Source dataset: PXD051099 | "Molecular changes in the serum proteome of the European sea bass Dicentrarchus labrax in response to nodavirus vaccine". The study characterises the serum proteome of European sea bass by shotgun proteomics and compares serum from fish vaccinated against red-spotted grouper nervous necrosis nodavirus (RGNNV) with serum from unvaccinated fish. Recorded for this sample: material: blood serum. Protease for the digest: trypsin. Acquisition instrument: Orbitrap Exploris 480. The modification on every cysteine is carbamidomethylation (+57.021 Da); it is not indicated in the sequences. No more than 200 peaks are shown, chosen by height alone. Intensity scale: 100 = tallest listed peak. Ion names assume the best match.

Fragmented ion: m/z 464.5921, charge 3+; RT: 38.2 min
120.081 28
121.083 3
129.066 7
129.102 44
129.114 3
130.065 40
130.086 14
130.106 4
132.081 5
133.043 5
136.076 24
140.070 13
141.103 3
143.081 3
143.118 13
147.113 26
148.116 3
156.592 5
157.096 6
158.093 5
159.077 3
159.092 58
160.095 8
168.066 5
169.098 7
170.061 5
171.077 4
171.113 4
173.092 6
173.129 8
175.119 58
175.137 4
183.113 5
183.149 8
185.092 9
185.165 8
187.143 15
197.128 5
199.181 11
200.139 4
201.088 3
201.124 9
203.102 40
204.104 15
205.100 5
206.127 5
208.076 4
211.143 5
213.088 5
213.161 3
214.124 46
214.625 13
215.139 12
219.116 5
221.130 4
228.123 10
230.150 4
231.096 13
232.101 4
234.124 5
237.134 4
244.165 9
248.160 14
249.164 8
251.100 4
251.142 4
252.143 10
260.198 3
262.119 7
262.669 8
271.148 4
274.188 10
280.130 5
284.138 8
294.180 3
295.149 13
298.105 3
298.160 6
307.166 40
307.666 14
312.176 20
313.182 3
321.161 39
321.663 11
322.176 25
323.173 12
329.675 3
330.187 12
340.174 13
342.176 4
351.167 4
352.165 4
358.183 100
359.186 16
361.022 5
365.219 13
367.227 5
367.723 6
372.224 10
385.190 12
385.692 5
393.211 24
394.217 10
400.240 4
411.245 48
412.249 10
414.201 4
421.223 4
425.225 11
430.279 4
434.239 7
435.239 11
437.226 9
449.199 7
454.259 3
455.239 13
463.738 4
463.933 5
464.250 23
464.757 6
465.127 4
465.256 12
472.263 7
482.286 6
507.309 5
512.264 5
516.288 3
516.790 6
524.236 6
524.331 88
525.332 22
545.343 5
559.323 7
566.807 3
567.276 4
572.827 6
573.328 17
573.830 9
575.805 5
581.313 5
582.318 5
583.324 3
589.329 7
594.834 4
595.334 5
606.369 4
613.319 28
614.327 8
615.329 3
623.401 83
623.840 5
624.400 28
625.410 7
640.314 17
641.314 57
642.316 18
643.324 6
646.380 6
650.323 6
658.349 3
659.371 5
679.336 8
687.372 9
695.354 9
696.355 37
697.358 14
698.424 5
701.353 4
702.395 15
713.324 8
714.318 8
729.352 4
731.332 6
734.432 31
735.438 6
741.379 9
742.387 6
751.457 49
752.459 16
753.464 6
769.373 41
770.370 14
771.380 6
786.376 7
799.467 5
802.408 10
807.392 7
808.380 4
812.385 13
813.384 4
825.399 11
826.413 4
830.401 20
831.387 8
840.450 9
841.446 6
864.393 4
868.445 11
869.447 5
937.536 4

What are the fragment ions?
y1 +R 175.12 | y2 +H 312.18 | y2 2+ 156.59 | y3 +V 411.25 | y3 2+ 206.13 | y4 +L 524.33 | y4 2+ 262.67 | y5 +V 623.40 | y6 +Q 751.46 | y7 +W 937.54 | b3 +RGG 271.15 | b4 +S 358.18 | b5 +P 455.24 | b5 2+ 228.12 | b6 +W 641.31 | b6 2+ 321.16 | b7 +Q 769.37 | b7 2+ 385.19 | b8 +V 868.45 | y1-NH3 158.09 | y2-NH3 295.15 | y4-NH3 507.31 | y5-NH3 606.37 | y6-NH3 734.43 | y6-NH3 2+ 367.72 | y10-NH3 2+ 581.31 | b4-H2O 340.17 | b5-H2O 437.23 | b5-H2O 2+ 219.12 | a1 129.11 | a4 330.19 | a6 613.32 | a7 741.38 | a8 840.45 | internal-SP-CO 157.10 | internal-SP 185.09 | internal-VL-CO 185.17 | internal-VL 213.16 | internal-VH 237.13 | internal-PW 284.14 | immonium W 159.09 | immonium W isotope 160.10 | y2 isotope 313.18 | b6 2+ isotope 321.66 | b4 isotope 359.19 | b7 2+ isotope 385.69 | y3 isotope 412.25 | y4 isotope 525.33 | a6 isotope 614.33 | a6 2nd isotope 615.33 | y5 isotope 624.40 | b6 isotope 642.32 | b6 2nd isotope 643.32 | y6-NH3 isotope 735.44 | a7 isotope 742.39 | y6 isotope 752.46 | y6 2nd isotope 753.46 | a8 isotope 841.45 | b8 isotope 869.45

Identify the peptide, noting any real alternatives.
RGGSPWQVLVHR
Match probability: 99%

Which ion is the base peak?
The annotation at m/z 358.183 is b4, which stands for the first 4 residues (RGGS), charge 1+.

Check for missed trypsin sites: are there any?
The missed-cleavage count is 1, with no cut after R1.

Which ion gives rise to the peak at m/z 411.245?
m/z 411.245: y3, the last 3 residues (VHR), charge 1+.